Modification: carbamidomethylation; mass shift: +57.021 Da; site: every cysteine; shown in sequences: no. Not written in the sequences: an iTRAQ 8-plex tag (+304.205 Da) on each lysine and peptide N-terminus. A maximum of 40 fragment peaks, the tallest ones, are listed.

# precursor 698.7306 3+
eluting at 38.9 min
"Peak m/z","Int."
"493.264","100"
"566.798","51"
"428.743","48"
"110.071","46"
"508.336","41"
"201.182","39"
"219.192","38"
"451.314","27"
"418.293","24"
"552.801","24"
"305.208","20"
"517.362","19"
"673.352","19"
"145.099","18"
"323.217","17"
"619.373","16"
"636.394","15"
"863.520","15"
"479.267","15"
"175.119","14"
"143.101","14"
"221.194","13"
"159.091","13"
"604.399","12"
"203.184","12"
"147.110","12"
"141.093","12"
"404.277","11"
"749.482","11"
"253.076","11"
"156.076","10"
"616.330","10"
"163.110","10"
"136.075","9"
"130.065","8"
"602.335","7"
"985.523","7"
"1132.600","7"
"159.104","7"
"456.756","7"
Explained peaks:
y_1 +K 451.314
y_2 +G 508.336
y_3 +Q 636.394
y_4 +L 749.482
y_5 +N 863.520
b_1 +L 418.293
b_2 +V 517.362
b_3 +S 604.399
b_5 2+ +HD 428.743
b_6 +E 985.523
b_6 2+ 493.264
b_7 +F 1132.600
b_7 2+ 566.798
b_8 2+ +V 616.330
b_9 2+ +N 673.352
y_3-NH3 619.373
imm H 110.071
whole tag 305.208
Candidate: LVSHDEFVNLQGK, 0.99
Modifications: only the fixed ones | Chemical formula: C80[13C]14H152N24[15N]2O27 | Calculated mass: 2093.1731 Da | Bonds covered: 11 of 12 | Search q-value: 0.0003 | Organism: Penaeus vannamei | Precursor neutral mass: 2093.170 Da

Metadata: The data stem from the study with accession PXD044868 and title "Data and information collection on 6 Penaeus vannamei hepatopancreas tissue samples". Organism of origin: Penaeus vannamei. Shrimp (Penaeus vannamei) were injected with dsRNA against interferon regulatory factor (PvIRF) or control EGFP dsRNA, then infected with white spot syndrome virus 12 h later. Hepatopancreas was collected 12 h after infection, pooled into three subgroups per group, and profiled by iTRAQ quantitative proteomics. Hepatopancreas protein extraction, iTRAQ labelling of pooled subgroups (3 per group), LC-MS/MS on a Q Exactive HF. Conditions of this sample: material: hepatopancreas; treatment: white spot syndrome virus infection; time: 12 h post infection. The digest was prepared with trypsin. For these measurements the instrument was Q Exactive HF.